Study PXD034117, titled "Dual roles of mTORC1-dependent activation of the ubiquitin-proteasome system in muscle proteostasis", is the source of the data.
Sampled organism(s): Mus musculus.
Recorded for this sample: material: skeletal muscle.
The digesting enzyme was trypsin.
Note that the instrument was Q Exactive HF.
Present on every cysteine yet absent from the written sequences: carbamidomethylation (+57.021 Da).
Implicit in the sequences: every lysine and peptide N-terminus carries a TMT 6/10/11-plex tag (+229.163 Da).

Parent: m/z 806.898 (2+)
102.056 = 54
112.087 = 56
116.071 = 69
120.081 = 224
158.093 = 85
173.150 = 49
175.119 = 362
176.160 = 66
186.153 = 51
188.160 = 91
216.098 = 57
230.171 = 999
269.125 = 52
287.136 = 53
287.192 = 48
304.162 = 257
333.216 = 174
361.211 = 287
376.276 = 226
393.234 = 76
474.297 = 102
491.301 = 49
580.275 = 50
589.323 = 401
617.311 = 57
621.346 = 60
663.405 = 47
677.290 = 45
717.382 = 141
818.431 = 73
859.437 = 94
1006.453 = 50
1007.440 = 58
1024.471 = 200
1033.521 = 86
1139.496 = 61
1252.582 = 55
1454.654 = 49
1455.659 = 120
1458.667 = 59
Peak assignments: y1 at 175.12, y2 at 304.16, y4 at 580.28, y8 at 1024.47, y9 at 1139.50, y10 at 1252.58, b1 at 361.21, b2 at 474.30, b3 at 589.32, b4 at 717.38, b5 at 818.43, b7 at 1033.52, y1-NH3 at 158.09, y2-NH3 at 287.14, y5-NH3 at 677.29, y8-H2O at 1006.45, y8-NH3 at 1007.44, a1 at 333.22, TN internal at 216.10, imm. E at 102.06, imm. R-NH3 at 112.09, imm. F at 120.08, tag ion at 230.17
Suggested sequence: MLDQTTNFEER
Confidence in the match: firm
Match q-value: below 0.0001
Protein match: Smoothelin (Smtn, Q921U8)